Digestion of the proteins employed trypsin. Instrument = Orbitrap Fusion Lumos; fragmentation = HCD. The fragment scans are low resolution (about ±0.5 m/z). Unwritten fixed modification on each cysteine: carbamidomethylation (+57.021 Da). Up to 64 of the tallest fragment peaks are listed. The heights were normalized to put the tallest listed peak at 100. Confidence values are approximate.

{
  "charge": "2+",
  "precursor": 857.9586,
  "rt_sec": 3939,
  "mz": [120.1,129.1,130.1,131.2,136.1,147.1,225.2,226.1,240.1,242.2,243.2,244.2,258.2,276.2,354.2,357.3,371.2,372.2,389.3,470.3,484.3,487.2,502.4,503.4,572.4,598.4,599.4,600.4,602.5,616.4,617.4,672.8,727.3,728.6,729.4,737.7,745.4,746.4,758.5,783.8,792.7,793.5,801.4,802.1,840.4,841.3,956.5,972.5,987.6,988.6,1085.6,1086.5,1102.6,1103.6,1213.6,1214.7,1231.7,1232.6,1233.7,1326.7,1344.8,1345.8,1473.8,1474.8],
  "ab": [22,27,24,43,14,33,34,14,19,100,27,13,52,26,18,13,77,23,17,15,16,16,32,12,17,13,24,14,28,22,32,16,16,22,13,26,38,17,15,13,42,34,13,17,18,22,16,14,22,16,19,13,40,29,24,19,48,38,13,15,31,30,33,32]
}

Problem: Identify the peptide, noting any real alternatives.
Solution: IQELEDEIKDLLEK
P(correct): 0.99
Other candidates: none

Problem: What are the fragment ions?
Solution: 129.1: y1-H2O; 147.1: y1; 225.2: b2-NH3; 242.2: b2; 258.2: y2-H2O; 276.2: y2; 354.2: b3-NH3; 371.2: b3; 389.3: y3; 484.3: b4; 502.4: y4; 503.4: y4 13C; 599.4: y5-H2O; 616.4: y10++; 617.4: y5; 737.7: y12++; 745.4: y6; 746.4: y6 13C; 801.4: y13++; 840.4: b7-NH3; 987.6: y8; 988.6: y8 13C; 1085.6: y9-NH3; 1086.5: y9-NH3 13C; 1102.6: y9; 1103.6: y9 13C; 1213.6: b10; 1231.7: y10; 1232.6: y10 13C; 1326.7: b11; 1344.8: y11; 1345.8: y11 13C; 1473.8: y12; 1474.8: y12 13C

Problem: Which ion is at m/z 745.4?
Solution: The m/z 745.4 peak is y6, meaning the last 6 residues (KDLLEK), charge 1+.

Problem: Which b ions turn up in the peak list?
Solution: b2, b3, b4, b10 and b11.

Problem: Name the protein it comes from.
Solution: Uncharacterized protein (A0A913XQA7), residues 2427 to 2440.